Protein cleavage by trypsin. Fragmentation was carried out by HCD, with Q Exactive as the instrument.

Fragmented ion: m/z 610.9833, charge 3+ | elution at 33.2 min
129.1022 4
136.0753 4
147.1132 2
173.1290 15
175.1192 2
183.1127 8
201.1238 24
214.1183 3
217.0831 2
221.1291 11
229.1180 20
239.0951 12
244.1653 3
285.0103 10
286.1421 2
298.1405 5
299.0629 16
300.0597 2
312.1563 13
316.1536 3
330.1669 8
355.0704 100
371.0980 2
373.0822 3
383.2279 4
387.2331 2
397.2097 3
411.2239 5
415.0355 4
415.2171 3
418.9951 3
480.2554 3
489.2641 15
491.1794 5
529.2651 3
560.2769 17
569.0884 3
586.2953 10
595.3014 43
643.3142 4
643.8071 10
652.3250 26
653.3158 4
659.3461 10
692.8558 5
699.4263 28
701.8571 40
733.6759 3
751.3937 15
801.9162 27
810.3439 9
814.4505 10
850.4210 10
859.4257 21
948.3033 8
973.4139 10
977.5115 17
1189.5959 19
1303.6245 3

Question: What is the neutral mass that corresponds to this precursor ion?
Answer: In daltons, 1829.928, from (m/z − 1.00728) × 3.

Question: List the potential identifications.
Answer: IDTVVNPDYN(+0.98)GNRKPK
Match probability: 98%

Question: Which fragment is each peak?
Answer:
147.11: y1
244.17: y2
699.43: y6
814.45: y7
977.51: y8
489.26: y8(2+)
1189.60: y10
595.30: y10(2+)
1303.62: y11
652.33: y11(2+)
701.86: y12(2+)
751.39: y13(2+)
801.92: y14(2+)
859.43: y15(2+)
229.12: b2
330.17: b3
129.10: y1-18
586.30: y10-18(2+)
643.31: y11-18(2+)
643.81: y11-17(2+)
692.86: y12-18(2+)
850.42: y15-18(2+)
312.16: b3-18
411.22: b4-18
201.12: a2
214.12: internal VN
217.08: internal DT
415.22: internal DTVV
491.18: internal PDYN(+0.98)
136.08: immonium Y

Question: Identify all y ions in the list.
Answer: y1, y2, y6, y7, y8, y10, y11, y12, y13, y14 and y15.

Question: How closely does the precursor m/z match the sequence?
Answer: Calc. m/z 610.9830, error +0.5 ppm.